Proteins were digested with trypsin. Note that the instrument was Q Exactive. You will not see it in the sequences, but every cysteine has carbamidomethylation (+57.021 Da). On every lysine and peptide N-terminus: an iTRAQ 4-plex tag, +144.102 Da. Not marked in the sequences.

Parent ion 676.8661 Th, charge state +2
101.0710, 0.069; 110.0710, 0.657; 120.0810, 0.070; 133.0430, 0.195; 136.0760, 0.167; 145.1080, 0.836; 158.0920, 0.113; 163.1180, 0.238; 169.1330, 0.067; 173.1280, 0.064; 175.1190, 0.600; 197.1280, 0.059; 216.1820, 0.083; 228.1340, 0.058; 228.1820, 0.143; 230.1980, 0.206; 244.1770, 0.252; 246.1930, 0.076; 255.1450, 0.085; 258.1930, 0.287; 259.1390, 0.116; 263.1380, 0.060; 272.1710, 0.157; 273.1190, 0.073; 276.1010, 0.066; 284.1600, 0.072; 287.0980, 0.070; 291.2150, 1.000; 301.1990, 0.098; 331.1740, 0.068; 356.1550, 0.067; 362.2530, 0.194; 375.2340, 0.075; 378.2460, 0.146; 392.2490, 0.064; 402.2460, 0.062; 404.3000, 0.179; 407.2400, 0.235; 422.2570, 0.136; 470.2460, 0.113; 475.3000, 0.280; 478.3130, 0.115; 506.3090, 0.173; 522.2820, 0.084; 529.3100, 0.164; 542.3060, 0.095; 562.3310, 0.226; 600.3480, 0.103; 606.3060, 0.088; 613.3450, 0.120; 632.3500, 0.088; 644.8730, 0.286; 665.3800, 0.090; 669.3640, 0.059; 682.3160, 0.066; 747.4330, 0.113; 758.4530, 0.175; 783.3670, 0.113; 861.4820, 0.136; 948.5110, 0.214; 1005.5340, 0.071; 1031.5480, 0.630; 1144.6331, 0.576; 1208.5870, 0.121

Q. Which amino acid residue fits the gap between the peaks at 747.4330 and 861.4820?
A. Between the peaks lies a gap of 114.0490, matching asparagine (N), for which the residue mass is 114.0429.

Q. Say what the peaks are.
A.
- 175.1190: y1 +R
- 375.2340: y3 +VT
- 747.4330: y7
- 861.4820: y8 +N
- 948.5110: y9 +S
- 258.1930: b1 +L
- 606.3060: b4 +M[Oxidation]SN
- 158.0920: y1-NH3
- 259.1390: y2-NH3
- 1031.5480: y10-CH4SO
- 542.3060: b4-CH4SO
- 613.3450: b5-CH4SO
- 230.1980: a1
- 644.8730: parent-CH4SO²⁺
- 145.1080: whole tag

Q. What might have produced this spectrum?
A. {"LM[Oxidation]SNALSTVTR": "high, 99%"}

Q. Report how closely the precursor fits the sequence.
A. Since the calculated m/z is 676.8698, the error works out to -5.5 ppm.